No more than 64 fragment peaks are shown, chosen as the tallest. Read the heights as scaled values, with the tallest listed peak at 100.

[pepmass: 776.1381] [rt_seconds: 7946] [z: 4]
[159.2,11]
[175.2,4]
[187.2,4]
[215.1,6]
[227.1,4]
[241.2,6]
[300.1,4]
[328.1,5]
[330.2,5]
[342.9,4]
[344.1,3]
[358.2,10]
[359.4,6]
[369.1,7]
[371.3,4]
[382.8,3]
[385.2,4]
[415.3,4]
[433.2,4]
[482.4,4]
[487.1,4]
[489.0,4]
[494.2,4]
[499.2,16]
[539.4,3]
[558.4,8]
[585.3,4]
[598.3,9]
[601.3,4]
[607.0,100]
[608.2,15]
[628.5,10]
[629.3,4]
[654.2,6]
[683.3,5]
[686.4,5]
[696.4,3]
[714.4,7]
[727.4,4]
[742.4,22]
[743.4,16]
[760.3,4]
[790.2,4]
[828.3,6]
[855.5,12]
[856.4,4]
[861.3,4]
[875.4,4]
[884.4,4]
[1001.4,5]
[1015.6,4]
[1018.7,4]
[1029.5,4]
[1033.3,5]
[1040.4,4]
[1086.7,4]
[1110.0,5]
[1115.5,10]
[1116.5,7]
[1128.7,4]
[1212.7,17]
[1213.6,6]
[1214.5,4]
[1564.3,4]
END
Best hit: VDIWSLGIMAIEM[+15.9949]VEGEPPYLNENPLR (good) or VDIWSLGIM[+15.9949]AIEMVEGEPPYLNENPLR (speculative)
Molecular formula: C139H217N33O43S2; Monoisotopic mass: 3100.5249 Da; Explained intensity: 61%
Marked peaks for the first candidate: {"y1 +R": 175.2, "y3 +PL": 385.2, "y4 +N": 499.2, "y5 +E": 628.5, "y6 +N": 742.4, "y7 +L": 855.5, "y9 +PY": 1115.5, "y9^2+": 558.4, "y10 +P": 1212.7, "y10^2+": 607.0, "b2 +VD": 215.1, "b3 +I": 328.1, "b5 +WS": 601.3, "b6 +L": 714.4, "b6^2+": 358.2, "b8 +GI": 884.4, "b9 +M": 1015.6, "b10 +A": 1086.7, "b6-18": 696.4, "a2": 187.2, "a3": 300.1, "a6": 686.4, "immonium W": 159.2, "y5 isotope": 629.3, "y7 isotope": 856.4, "y9 isotope": 1116.5, "y10 isotope": 1213.6}

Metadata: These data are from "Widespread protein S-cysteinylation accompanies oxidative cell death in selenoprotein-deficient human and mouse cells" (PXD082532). The study covers Homo sapiens and Mus musculus. Recorded for this sample: extract: in-gel tryptic digest. Proteins were digested with trypsin. MS/MS on Orbitrap Fusion Lumos, fragmentation by HCD. MS2 resolution: low (0.5 m/z tolerance).